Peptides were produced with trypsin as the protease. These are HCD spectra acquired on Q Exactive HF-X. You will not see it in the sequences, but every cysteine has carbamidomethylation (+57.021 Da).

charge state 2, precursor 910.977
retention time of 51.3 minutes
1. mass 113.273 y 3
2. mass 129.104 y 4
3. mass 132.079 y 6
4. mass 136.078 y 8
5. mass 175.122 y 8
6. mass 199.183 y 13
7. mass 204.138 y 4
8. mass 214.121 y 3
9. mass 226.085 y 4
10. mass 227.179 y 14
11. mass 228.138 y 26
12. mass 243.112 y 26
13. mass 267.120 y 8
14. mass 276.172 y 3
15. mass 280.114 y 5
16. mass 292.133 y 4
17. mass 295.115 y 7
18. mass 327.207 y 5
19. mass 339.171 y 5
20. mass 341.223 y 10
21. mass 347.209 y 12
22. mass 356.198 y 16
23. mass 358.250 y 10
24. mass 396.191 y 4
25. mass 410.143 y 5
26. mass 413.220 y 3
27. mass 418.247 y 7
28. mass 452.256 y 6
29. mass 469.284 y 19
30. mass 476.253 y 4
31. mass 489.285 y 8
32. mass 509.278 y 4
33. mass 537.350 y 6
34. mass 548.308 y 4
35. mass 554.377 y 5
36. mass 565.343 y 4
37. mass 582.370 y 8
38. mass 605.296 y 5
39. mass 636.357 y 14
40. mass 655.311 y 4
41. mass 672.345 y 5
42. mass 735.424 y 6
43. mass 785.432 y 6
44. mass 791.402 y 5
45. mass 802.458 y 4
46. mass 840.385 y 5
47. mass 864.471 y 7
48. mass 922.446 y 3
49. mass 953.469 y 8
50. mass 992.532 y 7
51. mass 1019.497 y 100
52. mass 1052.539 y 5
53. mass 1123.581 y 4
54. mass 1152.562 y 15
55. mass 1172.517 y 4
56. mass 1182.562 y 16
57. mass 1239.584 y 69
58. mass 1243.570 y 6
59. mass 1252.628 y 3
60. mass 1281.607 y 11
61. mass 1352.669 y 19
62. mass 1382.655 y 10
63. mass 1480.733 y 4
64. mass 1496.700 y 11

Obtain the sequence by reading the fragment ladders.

A precursor at m/z 910.977 with charge 2+ means a neutral mass of 1819.939 Da.

y ions read from the C-terminal end; the starting point is water plus a proton (19.018):
y1 175.122: +156.104 = R
y3 347.209: +172.087 = a gap consistent with A + T
y4 476.253: +129.044 = E
y5 605.296: +129.043 = E
y7 791.402: +186.106 = a gap consistent with S + V
y8 922.446: +131.044 = M
y9 1019.497: +97.051 = P
y10 1182.562: +163.065 = Y
y11 1239.584: +57.022 = G
y12 1352.669: +113.085 = L/I
y13 1480.733: +128.064 = Q
Last y ion to whole peptide (MH+): 340.21 = residues not identified by this step

b ions, from the N-terminus, starting at a proton (1.007):
b2 227.179: +226.172 = a gap consistent with L/I + L/I
b3 341.223: +114.044 = N
b4 469.284: +128.061 = Q
b5 582.370: +113.086 = L/I
b7 802.458: +220.088 = a gap consistent with G + Y

That gives {226.172}NQLGYPM{186.106}EE{172.087}R; these steps do not settle the rest. L = Leu or Ile.

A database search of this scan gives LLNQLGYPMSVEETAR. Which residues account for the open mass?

- LL: calculated 226.168, observed 226.172
- SV: calculated 186.100, observed 186.106
- TA: calculated 172.085, observed 172.087
Calculated mass 1819.914 Da; observed 1819.939 Da.

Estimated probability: 99%
Peaks accounted for: imm(Y) at 136.08, y1 at 175.12, a2 at 199.18, b2 at 227.18, int NQ at 243.11, b3 at 341.22, y3 at 347.21, int LNQ at 356.20, int NQLG at 413.22, b4-NH3 at 452.26, b4 at 469.28, y4 at 476.25, a5 at 554.38, b5-NH3 at 565.34, b5 at 582.37, y5 at 605.30, b7-NH3 at 785.43, y7 at 791.40, b7 at 802.46, y8 at 922.45, y9 at 1019.50, y10 at 1182.56, y11 at 1239.58, y12 at 1352.67, y13 at 1480.73
Apparently also in the isolation window: INVNTECQEVFAAATR/2 at m/z 911.95, with b2 at 228.14, y2 at 276.17, b3 at 327.21, y4 at 418.25, y5 at 489.29, y6 at 636.36, y7 at 735.42, y8 at 864.47, y9 at 992.53, y10 at 1152.56, y11 at 1281.61, y12 at 1382.66, y13 at 1496.70